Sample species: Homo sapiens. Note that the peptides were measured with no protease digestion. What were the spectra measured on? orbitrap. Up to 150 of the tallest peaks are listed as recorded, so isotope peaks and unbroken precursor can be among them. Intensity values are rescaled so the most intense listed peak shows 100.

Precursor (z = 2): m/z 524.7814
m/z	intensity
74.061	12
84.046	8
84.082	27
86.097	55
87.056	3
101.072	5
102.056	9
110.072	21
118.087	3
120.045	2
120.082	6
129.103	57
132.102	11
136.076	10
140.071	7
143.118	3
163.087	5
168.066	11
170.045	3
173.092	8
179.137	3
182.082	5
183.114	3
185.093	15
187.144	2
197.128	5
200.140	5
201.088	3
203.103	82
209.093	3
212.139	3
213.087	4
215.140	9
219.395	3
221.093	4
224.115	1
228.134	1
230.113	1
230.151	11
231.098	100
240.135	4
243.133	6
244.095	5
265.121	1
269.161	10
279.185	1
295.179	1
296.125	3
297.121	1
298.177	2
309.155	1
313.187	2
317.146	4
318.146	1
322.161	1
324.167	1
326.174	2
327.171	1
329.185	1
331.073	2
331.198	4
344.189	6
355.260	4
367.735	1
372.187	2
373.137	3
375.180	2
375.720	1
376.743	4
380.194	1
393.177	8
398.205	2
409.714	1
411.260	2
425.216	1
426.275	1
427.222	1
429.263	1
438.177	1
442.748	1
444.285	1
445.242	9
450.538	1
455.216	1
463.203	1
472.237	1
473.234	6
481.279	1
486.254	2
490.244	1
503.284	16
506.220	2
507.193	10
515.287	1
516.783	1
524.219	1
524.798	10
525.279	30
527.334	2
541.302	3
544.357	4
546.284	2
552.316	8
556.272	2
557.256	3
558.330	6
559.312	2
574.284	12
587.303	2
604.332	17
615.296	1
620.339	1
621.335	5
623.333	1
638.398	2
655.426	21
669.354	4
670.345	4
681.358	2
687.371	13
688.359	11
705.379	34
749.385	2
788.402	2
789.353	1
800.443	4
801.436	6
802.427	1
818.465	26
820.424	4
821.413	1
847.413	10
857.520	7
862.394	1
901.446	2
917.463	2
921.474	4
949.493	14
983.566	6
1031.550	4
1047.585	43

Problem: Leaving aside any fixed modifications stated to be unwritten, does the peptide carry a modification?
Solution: None.

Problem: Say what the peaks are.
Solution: y(1)+ = 132.102, y(4)+ = 503.284, y(5)+ = 604.332, y(6)+ = 705.379, y(7)+ = 818.465, b(2)+ = 231.098, b(5)+ = 546.284, b(8)+ = 917.463, y(2)-H2O+ = 243.133, y(4)-NH3+ = 486.254, y(5)-NH3+ = 587.303, y(6)-H2O+ = 687.371, y(6)-NH3+ = 688.359, y(6)-H2O++ = 344.189, y(7)-NH3+ = 801.436, b(2)-H2O+ = 213.087, b(3)-H2O+ = 326.174, b(4)-H2O+ = 427.222, a(1)+ = 74.061, a(2)+ = 203.103, int(IT-CO) = 187.144, int(IT-H2O) = 197.128, int(TK-H2O) = 212.139, int(IT) = 215.140, int(TK) = 230.151, int(NE) = 244.095, int(TTK-H2O) = 313.187, int(TTK) = 331.198, int(KNE) = 372.187, int(ITTK) = 444.285, int(TTKN) = 445.242, int(TKNE) = 473.234, Imm-E-H2O = 84.046, Imm-K-NH3 = 84.082, Imm-L/I = 86.097, Imm-N = 87.056, Imm-E = 102.056

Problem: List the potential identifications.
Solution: TEITTKNEI (confident)